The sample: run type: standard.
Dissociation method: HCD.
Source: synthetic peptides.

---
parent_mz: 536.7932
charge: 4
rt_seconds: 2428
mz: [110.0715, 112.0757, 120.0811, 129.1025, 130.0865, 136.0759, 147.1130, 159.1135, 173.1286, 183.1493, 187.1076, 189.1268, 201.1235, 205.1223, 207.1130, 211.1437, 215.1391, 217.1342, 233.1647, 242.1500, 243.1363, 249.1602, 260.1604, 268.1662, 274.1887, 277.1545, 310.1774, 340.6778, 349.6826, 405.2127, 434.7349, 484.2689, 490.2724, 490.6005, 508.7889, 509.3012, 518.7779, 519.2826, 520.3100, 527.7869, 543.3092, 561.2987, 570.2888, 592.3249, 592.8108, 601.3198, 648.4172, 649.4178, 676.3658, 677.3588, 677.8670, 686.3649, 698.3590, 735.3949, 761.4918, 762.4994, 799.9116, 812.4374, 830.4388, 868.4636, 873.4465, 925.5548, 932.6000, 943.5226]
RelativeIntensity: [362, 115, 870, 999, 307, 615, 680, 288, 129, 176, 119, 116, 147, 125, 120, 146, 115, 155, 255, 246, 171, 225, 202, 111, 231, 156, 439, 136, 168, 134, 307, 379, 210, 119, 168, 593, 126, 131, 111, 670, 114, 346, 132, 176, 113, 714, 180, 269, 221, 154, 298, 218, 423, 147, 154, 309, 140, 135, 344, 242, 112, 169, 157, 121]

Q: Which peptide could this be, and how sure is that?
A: {"LFKASEPGLFSVGLHTGEVR": 0.99}

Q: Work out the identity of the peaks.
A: y2 at 274.1887 | y5 at 561.2987 | y6 at 698.3590 | y6++ at 349.6826 | y8 at 868.4636 | y8++ at 434.7349 | y9++ at 484.2689 | y10++ at 527.7869 | y11++ at 601.3198 | y14+++ at 490.2724 | b6 at 676.3658 | b8 at 830.4388 | b9 at 943.5226 | y6-H2O++ at 340.6778 | y10-H2O++ at 518.7779 | y11-NH3++ at 592.8108 | b8-H2O at 812.4374 | a2 at 233.1647 | int. SV-CO at 159.1135 | int. SV at 187.1076 | int. PGL at 268.1662 | int. GLFS at 405.2127 | immonium H at 110.0715 | immonium F at 120.0811 | y10-H2O++ iso1 at 519.2826

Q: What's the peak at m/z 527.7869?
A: m/z 527.7869 = y10++; the last 10 residues (SVGLHTGEVR), charge 2+.